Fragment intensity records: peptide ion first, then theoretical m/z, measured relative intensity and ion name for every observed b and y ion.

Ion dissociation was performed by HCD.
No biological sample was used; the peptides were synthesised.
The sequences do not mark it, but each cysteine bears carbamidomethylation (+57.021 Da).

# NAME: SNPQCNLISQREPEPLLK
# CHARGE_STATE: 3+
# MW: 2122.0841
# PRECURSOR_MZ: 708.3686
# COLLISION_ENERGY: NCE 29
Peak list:
147.11|27 y1
202.08|22 b2
260.20|10 y2
470.33|8 y4
598.84|21 y10(2+)
655.38|17 y11(2+)
768.94|18 y13(2+)
848.96|62 y14(2+)
912.99|21 y15(2+)
961.51|100 y16(2+)

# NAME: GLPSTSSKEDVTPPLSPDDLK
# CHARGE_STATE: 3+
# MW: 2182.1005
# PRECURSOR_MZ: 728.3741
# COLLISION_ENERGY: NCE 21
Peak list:
147.11|1 y1
171.11|3 b2
260.20|4 y2
268.17|1 b3
355.20|1 b4
375.22|1 y3
442.74|2 y8(2+)
456.25|1 b5
491.27|100 y9(2+)
501.74|1 b10(2+)
541.79|9 y10(2+)
551.27|4 b11(2+)
587.30|2 y5
601.80|13 b12(2+)
650.33|3 b13(2+)
674.34|2 y6
755.39|1 b15(2+)
787.42|1 y7
798.91|1 b16(2+)
864.44|2 y16(2+)
884.47|10 y8
914.96|2 y17(2+)
958.48|2 y18(2+)
981.53|20 y9
1002.47|1 b10
1007.00|7 y19(2+)
1082.57|2 y10
1101.54|4 b11
1202.59|18 b12

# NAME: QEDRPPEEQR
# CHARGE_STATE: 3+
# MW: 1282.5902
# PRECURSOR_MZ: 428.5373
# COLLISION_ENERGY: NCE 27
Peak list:
175.12|9 y1
258.11|3 b2
303.18|34 y2
313.65|1 b5(2+)
329.66|9 y5(2+)
378.19|32 y6(2+)
432.22|43 y3
456.24|44 y7(2+)
513.75|100 y8(2+)
555.25|4 b9(2+)
561.26|27 y4
578.27|35 y9(2+)
658.32|41 y5
755.37|13 y6
852.38|1 b7